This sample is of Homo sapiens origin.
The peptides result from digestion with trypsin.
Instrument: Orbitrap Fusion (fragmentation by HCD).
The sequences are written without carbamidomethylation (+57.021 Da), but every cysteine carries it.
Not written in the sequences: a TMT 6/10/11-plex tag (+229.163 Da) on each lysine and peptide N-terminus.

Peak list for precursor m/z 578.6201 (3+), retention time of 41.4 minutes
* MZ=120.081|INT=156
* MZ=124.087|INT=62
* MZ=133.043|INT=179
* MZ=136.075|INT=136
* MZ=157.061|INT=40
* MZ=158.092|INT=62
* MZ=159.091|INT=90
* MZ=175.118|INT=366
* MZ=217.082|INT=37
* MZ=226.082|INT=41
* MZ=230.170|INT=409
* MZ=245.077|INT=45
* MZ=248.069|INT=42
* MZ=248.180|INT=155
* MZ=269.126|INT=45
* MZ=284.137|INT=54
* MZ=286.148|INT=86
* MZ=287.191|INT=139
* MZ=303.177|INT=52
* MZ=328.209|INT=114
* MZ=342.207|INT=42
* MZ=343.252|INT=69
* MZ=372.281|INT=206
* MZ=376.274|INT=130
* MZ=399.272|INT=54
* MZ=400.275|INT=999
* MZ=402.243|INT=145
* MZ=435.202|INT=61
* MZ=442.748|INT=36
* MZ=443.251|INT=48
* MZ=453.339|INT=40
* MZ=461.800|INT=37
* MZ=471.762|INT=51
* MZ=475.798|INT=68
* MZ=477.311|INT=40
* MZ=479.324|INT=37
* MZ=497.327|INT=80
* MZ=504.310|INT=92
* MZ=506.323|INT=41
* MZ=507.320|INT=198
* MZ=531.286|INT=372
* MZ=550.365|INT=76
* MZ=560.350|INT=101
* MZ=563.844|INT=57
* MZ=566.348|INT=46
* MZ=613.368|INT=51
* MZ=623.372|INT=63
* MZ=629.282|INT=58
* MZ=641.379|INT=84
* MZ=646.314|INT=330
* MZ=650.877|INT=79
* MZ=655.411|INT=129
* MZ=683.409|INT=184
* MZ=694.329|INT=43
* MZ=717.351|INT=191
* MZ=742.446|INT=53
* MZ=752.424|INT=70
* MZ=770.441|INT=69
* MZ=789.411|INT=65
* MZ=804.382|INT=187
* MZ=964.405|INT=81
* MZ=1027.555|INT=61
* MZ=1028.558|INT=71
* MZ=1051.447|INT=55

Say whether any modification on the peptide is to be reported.
Modifications to report: none.

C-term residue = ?
Arginine, R.

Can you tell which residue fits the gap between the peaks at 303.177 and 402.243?
The gap comes to 99.066. The residue that fits is valine (V), residue mass 99.068.

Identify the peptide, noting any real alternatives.
1) GLPWSCSADEVQR (prob. 0.99)

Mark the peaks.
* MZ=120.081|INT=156 ?
* MZ=124.087|INT=62 ?
* MZ=133.043|INT=179 Imm-C(cam)
* MZ=136.075|INT=136 ?
* MZ=157.061|INT=40 ?
* MZ=158.092|INT=62 y1-NH3
* MZ=159.091|INT=90 Imm-W
* MZ=175.118|INT=366 y1
* MZ=217.082|INT=37 int(DE-CO)
* MZ=226.082|INT=41 ?
* MZ=230.170|INT=409 tag ion
* MZ=245.077|INT=45 int(DE)
* MZ=248.069|INT=42 int(SC)
* MZ=248.180|INT=155 ?
* MZ=269.126|INT=45 ?
* MZ=284.137|INT=54 int(PW)
* MZ=286.148|INT=86 y2-NH3
* MZ=287.191|INT=139 b1
* MZ=303.177|INT=52 y2
* MZ=328.209|INT=114 ?
* MZ=342.207|INT=42 ?
* MZ=343.252|INT=69 ?
* MZ=372.281|INT=206 a2
* MZ=376.274|INT=130 ?
* MZ=399.272|INT=54 ?
* MZ=400.275|INT=999 b2
* MZ=402.243|INT=145 y3
* MZ=435.202|INT=61 ?
* MZ=442.748|INT=36 ?
* MZ=443.251|INT=48 ?
* MZ=453.339|INT=40 ?
* MZ=461.800|INT=37 ?
* MZ=471.762|INT=51 ?
* MZ=475.798|INT=68 ?
* MZ=477.311|INT=40 ?
* MZ=479.324|INT=37 ?
* MZ=497.327|INT=80 b3
* MZ=504.310|INT=92 ?
* MZ=506.323|INT=41 ?
* MZ=507.320|INT=198 ?
* MZ=531.286|INT=372 y4
* MZ=550.365|INT=76 ?
* MZ=560.350|INT=101 ?
* MZ=563.844|INT=57 ?
* MZ=566.348|INT=46 ?
* MZ=613.368|INT=51 ?
* MZ=623.372|INT=63 ?
* MZ=629.282|INT=58 y5-NH3
* MZ=641.379|INT=84 ?
* MZ=646.314|INT=330 y5
* MZ=650.877|INT=79 ?
* MZ=655.411|INT=129 a4
* MZ=683.409|INT=184 b4
* MZ=694.329|INT=43 ?
* MZ=717.351|INT=191 y6
* MZ=742.446|INT=53 a5
* MZ=752.424|INT=70 b5-H2O
* MZ=770.441|INT=69 b5
* MZ=789.411|INT=65 ?
* MZ=804.382|INT=187 y7
* MZ=964.405|INT=81 y8
* MZ=1027.555|INT=61 ?
* MZ=1028.558|INT=71 ?
* MZ=1051.447|INT=55 y9

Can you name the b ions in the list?
b1, b2, b3, b4 and b5.

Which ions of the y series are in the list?
y1, y2, y3, y4, y5, y6, y7, y8 and y9.

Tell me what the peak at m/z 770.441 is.
Ion: b5. m/z: 770.441. Corresponds to the first 5 residues (GLPWS), charge 1+.

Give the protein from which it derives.
Heterogeneous nuclear ribonucleoprotein H (HNRNPH1, P31943), residues 17 to 29.